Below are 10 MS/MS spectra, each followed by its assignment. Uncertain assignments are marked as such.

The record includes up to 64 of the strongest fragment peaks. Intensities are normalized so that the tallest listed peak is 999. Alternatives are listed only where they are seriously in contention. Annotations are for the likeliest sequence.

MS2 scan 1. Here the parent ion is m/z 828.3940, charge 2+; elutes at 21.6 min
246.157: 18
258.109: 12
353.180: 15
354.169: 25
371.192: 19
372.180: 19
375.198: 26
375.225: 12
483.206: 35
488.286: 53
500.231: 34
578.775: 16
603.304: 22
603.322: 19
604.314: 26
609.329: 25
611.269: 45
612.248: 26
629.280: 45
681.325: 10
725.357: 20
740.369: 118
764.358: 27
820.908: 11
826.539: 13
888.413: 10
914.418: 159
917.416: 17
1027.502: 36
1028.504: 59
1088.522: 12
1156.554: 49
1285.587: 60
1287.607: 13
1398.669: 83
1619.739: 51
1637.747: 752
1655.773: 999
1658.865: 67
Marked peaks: 246.157: y2 +AR, 375.198: y3 +E, 488.286: y4 +L, 603.304: y5 +D, 740.369: y6 +H, 914.418: y7 +C[Propionamide], 1027.502: y8 +I, 1156.554: y9 +E, 578.775: y9++, 1285.587: y10 +E, 1398.669: y11 +L, 764.358: y12++ +E, 258.109: b2 +QE, 371.192: b3 +L, 500.231: b4 +E, 629.280: b5 +E, 353.180: b3-H2O, 354.169: b3-NH3, 483.206: b4-NH3, 611.269: b5-H2O, 612.248: b5-NH3, 1655.773: precursor
Sequence: QELEEIC[Propionamide]HDLEAR (0.90)
Protein: Myosin-9 (Myh9, Q8VDD5)

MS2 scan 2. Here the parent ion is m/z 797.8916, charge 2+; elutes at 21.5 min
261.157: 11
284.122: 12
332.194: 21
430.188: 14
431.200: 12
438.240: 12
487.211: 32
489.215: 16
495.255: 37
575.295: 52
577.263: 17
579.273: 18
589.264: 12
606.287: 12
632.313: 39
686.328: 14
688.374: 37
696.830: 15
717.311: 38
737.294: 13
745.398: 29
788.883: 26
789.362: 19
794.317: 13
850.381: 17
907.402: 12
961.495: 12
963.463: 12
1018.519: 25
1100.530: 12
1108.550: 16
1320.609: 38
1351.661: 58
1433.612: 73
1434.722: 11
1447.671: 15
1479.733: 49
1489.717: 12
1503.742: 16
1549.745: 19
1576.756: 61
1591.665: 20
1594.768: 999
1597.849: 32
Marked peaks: 261.157: y2 +GK[Carbamidomethyl], 332.194: y3 +A, 495.255: y4 +Y, 632.313: y5 +H, 745.398: y6 +I, 1018.519: y8 +C[Carbamidomethyl]I, 1351.661: y11 +ADF, 1479.733: y12 +K, 430.188: b4, 577.263: b5 +F, 737.294: b6 +C[Carbamidomethyl], 850.381: b7 +I, 963.463: b8 +I, 1100.530: b9 +H, 788.883: precursor-H2O++, 789.362: precursor-NH3++, 1594.768: precursor
Sequence: DKADFC[Carbamidomethyl]IIHYAGK[Carbamidomethyl] (0.40); or DKADFC[Carbamidomethyl]IIH[Carbamidomethyl]YAGK (0.15)
Positional isomers that this scan does not fully resolve.

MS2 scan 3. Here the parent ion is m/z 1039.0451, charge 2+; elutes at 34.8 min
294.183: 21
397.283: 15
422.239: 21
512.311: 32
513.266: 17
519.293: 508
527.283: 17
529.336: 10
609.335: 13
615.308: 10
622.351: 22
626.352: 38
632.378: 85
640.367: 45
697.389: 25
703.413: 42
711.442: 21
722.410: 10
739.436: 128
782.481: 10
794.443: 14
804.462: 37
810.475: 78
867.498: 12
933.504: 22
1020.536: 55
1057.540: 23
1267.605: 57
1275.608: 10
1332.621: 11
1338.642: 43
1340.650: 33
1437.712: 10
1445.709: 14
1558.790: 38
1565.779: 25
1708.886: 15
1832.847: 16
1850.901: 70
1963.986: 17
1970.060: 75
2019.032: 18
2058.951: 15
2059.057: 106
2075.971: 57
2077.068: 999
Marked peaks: -
Sequence: unassigned

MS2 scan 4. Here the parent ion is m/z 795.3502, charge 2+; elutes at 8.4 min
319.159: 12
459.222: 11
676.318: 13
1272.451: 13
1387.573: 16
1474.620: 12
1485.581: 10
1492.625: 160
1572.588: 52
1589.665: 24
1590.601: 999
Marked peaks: -
Sequence: no reliable match

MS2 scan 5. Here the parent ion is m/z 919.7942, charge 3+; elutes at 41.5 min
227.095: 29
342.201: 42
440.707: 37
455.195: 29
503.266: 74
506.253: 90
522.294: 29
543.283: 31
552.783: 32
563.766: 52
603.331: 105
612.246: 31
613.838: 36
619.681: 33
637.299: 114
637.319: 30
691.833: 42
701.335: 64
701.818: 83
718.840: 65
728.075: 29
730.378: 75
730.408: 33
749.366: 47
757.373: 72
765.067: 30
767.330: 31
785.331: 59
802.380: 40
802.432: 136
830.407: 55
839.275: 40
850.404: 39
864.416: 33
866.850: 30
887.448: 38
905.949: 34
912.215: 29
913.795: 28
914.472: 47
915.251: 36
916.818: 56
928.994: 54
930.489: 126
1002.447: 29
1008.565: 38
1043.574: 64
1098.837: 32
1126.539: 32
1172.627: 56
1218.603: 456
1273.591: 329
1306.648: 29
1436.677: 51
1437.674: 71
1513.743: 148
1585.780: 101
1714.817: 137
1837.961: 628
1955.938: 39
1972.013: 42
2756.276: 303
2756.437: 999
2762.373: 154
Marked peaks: 603.331: y5, 802.432: y7 +AQ, 930.489: y8 +Q, 1043.574: y9 +L, 522.294: y9++, 1172.627: y10 +E, 543.283: b5, 1273.591: b11, 637.299: b11++, 701.335: b12++ +Q, 1585.780: b14 +IA, 1714.817: b15 +E, 1955.938: b17 +LQ, 1306.648: y23-NH3++, 749.366: b13-NH3++, 905.949: b16-NH3++, 913.795: precursor-H2O+++
Sequence: KLDGETTD[Carbamidomethyl]LQDQIAELQAQVDELK (0.15); or KLDGETTDLQD[Carbamidomethyl]QIAELQAQVDELK (0.10); or [Carbamidomethyl]-KLDGETTDLQDQIAELQAQVDELK (0.05)
Positional isomers that this scan does not fully resolve.

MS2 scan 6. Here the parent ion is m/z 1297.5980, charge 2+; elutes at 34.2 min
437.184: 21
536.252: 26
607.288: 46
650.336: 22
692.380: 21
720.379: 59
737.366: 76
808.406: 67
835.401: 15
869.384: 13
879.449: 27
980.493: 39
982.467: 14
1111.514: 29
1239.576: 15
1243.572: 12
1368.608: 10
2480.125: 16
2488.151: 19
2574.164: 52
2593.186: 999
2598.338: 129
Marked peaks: 650.336: y6, 737.366: y7 +S, 808.406: y8 +A, 879.449: y9 +A, 437.184: b3 +LC[Carbamidomethyl]Y, 536.252: b4 +V, 607.288: b5 +A, 720.379: b6 +L, 835.401: b7 +D, 982.467: b8 +F, 1111.514: b9 +E, 1239.576: b10 +Q, 1368.608: b11 +E, 692.380: a6
Sequence: LC[Carbamidomethyl]YVALDFEQEM[Oxidation]AT[Formyl]AASSSSLEK (0.65)

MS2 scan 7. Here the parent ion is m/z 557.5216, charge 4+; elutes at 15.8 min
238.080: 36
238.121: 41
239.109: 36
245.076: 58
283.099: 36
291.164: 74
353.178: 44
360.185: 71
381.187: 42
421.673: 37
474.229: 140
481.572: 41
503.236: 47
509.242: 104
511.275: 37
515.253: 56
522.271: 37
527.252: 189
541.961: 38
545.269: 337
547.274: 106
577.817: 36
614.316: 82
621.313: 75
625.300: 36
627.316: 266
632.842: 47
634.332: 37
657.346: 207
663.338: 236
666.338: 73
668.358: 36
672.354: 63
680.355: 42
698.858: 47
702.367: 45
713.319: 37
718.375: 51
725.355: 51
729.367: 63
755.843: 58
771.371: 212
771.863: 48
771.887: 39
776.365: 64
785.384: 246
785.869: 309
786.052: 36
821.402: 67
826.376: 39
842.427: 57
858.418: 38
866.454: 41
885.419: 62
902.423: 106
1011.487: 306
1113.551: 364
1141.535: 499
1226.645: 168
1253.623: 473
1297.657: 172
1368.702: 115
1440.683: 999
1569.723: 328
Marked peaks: 291.164: y3 +SGK, 360.185: y4 +S[Dehydrated], 474.229: y5 +N, 545.269: y6 +A, 902.423: y9 +DEI, 1141.535: b9, 381.187: b9+++, 663.338: b11++ +LA, 1440.683: b12 +D, 1569.723: b13 +E, 527.252: y6-H2O, 776.365: b13-H2O++
Sequence: RQAQQERDELADEIANS[Dehydrated]SGK (0.35)

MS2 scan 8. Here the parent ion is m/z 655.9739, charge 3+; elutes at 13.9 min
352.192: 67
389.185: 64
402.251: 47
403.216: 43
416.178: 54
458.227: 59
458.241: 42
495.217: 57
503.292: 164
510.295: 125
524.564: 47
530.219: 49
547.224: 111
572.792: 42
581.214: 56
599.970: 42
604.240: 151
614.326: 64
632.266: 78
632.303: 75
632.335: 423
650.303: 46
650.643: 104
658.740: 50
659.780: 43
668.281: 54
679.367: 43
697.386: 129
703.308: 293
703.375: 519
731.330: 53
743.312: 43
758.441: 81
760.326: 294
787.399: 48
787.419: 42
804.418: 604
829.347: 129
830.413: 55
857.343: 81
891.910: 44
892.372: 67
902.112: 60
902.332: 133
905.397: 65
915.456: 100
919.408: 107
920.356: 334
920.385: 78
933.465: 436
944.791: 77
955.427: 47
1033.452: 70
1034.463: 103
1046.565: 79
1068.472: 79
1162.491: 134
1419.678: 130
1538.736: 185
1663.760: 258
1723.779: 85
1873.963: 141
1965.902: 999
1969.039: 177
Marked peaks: -
Sequence: unknown

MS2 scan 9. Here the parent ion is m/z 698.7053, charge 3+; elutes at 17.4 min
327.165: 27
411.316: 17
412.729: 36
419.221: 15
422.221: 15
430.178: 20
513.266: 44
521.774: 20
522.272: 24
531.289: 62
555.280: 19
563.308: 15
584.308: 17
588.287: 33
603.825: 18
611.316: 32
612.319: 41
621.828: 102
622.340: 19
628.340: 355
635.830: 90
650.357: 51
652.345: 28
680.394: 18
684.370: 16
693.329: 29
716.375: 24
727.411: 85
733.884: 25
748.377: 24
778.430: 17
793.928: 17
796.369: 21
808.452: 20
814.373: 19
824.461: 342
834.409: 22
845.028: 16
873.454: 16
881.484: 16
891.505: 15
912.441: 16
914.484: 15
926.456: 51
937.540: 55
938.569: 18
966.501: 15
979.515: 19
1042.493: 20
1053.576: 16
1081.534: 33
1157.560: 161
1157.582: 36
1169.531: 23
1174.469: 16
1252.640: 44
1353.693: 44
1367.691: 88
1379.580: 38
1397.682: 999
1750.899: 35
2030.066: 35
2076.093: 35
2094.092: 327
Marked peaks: 531.289: y5, 628.340: y6 +P, 727.411: y7 +V, 824.461: y8 +P, 412.729: y8++, 937.540: y9 +L, 1750.899: y17, 584.308: y17+++, 588.287: b5, 716.375: b6 +K, 521.774: b10++, 1157.560: b11 +D, 635.830: b12++ +L, 1367.691: b13 +P, 733.884: b14++ +V, 611.316: y6-NH3, 327.165: b3-NH3, 891.505: b9-CH4SO, 513.266: b10-NH3++, 1252.640: b12-H2O, 873.454: b17-H2O++, 2094.092: precursor, 555.280: internal PAASDL, 612.319: internal PM[Oxidation]KPAA, 522.272: b10++ M+1
Sequence: [Carbamidomethyl]-ASKPM[Oxidation]KPAASDLPVPAEGVR (0.30); or ASK[Carbamidomethyl]PM[Oxidation]KPAASDLPVPAEGVR (0.10)
Positional isomers that this scan does not fully resolve.

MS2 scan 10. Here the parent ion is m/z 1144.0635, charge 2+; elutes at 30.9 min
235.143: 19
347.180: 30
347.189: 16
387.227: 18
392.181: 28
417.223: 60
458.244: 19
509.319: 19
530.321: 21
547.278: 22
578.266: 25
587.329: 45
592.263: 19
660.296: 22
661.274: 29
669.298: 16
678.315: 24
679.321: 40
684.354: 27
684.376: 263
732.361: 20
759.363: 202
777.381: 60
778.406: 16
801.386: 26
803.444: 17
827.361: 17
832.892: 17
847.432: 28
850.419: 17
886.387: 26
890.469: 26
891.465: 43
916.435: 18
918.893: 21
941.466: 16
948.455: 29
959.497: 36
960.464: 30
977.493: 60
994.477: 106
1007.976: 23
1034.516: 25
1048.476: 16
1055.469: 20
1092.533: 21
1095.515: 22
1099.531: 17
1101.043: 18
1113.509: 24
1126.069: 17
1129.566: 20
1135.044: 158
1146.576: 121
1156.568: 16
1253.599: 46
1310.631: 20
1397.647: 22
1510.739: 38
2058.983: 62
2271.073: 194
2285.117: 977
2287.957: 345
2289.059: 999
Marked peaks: -
Sequence: unassigned

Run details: Sampled organism(s): Mus musculus. Sample conditions: material: bone marrow myeloma cells; treatment: immunoprecipitation with anti-YBX1 antibody; extract: YBX1 immunoprecipitate, in-gel trypsin digest. The digest was prepared with trypsin. Precursors were fragmented using CID; instrument: Q Exactive HF.